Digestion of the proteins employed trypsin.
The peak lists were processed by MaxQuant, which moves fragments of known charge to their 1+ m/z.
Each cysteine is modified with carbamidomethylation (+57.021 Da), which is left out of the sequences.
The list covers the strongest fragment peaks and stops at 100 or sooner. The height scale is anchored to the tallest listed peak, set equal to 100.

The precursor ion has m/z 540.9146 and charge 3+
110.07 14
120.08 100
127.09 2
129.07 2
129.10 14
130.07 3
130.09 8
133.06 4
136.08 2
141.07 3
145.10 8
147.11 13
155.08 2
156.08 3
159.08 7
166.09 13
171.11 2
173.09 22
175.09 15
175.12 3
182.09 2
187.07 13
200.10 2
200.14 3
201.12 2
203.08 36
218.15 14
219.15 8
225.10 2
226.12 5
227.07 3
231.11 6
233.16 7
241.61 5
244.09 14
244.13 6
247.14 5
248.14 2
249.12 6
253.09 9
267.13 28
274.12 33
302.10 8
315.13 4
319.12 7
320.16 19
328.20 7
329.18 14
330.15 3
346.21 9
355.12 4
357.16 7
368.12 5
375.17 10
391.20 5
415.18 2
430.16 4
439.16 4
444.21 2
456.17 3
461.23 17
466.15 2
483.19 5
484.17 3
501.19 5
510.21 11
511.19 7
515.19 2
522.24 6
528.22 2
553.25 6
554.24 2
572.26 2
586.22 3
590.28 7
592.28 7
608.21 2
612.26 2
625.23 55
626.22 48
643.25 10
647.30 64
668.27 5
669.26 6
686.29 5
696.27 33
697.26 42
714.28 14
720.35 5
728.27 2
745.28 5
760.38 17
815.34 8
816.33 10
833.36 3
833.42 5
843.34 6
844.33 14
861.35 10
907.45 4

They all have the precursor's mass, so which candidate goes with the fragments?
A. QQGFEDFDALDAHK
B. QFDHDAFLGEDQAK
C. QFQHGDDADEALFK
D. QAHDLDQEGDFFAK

Answer B: QFDHDAFLGEDQAK. Matches among the b and y ions: 1 for A, 12 for B, 2 for C and 3 for D.

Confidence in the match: 98%
Peak identities: y1 (147.11); y2 (218.15); y3 (346.21); y4 (461.23); y5 (590.28); y6 (647.30); y7 (760.38); y8 (907.45); b4 (528.22); b5 (643.25); b6 (714.28); b7 (861.35); y1-H2O (129.10); y1-NH3 (130.09); y2-H2O (200.14); y2-NH3 (201.12); y3-H2O (328.20); y3-NH3 (329.18); y4-NH3 (444.21); y5-H2O (572.26); b4-H2O (510.21); b4-NH3 (511.19); b5-H2O (625.23); b5-NH3 (626.22); b6-H2O (696.27); b6-NH3 (697.26); b7-H2O (843.34); b7-NH3 (844.33); a2 (248.14); a6 (686.29); a7 (833.36); int(DA-CO) (159.08); int(LG) (171.11); int(DA) (187.07); int(QA) (200.10); int(DH-CO) (225.10); int(DQ) (244.09); int(DH) (253.09); int(GED) (302.10); int(DQA) (315.13); int(DHD) (368.12); int(LGED) (415.18); int(GEDQ) (430.16); int(DHDA) (439.16); int(FDHD) (515.19); immonium H (110.07); immonium F (120.08)